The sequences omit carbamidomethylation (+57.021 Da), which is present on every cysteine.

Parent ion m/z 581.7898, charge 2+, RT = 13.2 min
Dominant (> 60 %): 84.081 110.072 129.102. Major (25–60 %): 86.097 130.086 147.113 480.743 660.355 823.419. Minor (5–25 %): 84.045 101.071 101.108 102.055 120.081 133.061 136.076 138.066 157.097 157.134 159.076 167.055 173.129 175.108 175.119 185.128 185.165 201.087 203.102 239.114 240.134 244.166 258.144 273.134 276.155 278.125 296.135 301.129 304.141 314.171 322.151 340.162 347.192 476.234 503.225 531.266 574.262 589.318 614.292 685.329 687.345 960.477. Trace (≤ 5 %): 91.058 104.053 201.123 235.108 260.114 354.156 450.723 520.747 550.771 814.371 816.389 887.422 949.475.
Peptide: TTHYALEAEK
ID confidence: high, 99%
Mods: none
Precursor mass error: -1.3 ppm
Matched intensity: 84%
Backbone bonds with an ion: 9 of 9
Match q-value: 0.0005
Protein's organism: Coprothermobacter proteolyticus
Fragment assignments:
110.072 → imm. H
129.102 → y1-H2O
84.081 → imm. K-NH3
147.113 → y1
480.743 → y8++
130.086 → y1-NH3
86.097 → imm. L/I
823.419 → y7
660.355 → y6
340.162 → b3
347.192 → y3
102.055 → imm. E
258.144 → y2-H2O
175.108 → a2
301.129 → HY internal
322.151 → b3-H2O
960.477 → y8
273.134 → HY-CO internal
276.155 → y2
84.045 → imm. E-H2O
136.076 → imm. Y
239.114 → TH internal
589.318 → y5
574.262 → b5
476.234 → y4
531.266 → y9++
203.102 → b2
201.087 → EA internal
503.225 → b4
185.128 → AL internal
314.171 → ALE internal
101.108 → imm. K
157.134 → AL-CO internal
687.345 → b6
816.389 → b7
887.422 → b8
235.108 → YA internal

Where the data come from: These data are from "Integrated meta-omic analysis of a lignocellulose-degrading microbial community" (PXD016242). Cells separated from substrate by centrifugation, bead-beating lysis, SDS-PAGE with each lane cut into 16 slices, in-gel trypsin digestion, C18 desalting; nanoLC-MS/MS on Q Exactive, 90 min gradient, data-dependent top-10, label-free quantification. Digest: trypsin. Tandem mass spectra were obtained on Q Exactive by means of HCD fragmentation.